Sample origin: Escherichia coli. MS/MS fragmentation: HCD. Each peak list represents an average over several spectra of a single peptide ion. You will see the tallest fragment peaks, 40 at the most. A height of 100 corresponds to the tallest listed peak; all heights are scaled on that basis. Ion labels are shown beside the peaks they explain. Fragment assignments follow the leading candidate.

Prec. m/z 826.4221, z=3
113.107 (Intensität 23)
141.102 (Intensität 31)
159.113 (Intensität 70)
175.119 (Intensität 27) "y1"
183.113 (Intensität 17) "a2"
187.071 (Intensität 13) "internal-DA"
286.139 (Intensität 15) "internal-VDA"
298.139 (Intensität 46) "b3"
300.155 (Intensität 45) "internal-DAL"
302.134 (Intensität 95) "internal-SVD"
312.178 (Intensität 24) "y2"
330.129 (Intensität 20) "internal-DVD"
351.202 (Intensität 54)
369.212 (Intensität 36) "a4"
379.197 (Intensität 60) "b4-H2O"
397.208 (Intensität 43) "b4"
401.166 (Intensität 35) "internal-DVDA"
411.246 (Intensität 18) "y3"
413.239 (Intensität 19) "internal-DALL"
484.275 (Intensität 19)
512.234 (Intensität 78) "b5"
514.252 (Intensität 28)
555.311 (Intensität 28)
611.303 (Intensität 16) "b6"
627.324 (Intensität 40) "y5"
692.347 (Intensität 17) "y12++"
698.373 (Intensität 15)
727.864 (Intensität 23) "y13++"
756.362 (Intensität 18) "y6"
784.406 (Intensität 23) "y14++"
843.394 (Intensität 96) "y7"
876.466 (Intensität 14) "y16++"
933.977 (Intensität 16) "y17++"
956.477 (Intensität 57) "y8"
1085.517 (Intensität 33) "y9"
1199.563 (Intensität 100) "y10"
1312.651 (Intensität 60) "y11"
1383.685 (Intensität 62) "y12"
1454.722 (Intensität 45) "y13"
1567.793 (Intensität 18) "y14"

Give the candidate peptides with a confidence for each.
1) E(-18.01)VSVDVDALLAAINEISESEVHR	very high

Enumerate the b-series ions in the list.
b3, b4, b5 and b6.

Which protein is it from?
Uncharacterized protein YodD (yodD, P64519), residues 14 to 36.

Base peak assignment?
The identity of the m/z 1199.563 peak is y10: the last 10 residues (NEISESEVHR), charge 1+.

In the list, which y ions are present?
y1, y2, y3, y5, y6, y7, y8, y9, y10, y11, y12, y13, y14, y16 and y17.